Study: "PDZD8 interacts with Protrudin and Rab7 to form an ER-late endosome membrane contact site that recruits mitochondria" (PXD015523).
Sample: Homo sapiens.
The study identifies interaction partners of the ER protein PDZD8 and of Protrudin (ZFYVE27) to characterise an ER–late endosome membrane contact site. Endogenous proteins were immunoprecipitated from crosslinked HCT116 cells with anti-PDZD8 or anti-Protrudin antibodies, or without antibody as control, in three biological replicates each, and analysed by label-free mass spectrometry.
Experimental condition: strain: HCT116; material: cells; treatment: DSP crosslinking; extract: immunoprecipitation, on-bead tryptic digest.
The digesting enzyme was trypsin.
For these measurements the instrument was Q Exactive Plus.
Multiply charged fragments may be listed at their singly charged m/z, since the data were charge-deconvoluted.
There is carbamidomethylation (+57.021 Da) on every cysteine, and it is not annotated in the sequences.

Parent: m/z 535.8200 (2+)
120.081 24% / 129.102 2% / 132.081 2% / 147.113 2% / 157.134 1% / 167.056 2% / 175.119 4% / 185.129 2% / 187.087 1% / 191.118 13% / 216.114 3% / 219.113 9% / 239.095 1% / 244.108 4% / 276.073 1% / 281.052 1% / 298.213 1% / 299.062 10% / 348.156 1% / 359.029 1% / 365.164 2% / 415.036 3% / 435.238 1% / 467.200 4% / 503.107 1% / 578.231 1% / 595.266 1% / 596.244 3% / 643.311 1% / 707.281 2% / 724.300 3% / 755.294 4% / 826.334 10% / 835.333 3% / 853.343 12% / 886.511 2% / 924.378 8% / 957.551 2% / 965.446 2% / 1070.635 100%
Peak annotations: 175.12 is y1 | 886.51 is y7 | 957.55 is y8 | 185.13 is b2 | 298.21 is b3 | 643.31 is y5-NH3 | 157.13 is a2 | 1070.64 is precursor
Possible peptides:
* IALLEEARR [0.90]
PTMs: none
Molecular formula: C46H83N15O14
Calculated mass: 1069.6244 Da
Error: +1.0 ppm
Share of listed intensity explained: 44%
Cleavages seen: 4 of 8
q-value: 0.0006
From protein: Ezrin (EZR, P15311)
Taxon: Homo sapiens
Order not shown by the fragments: L4-R8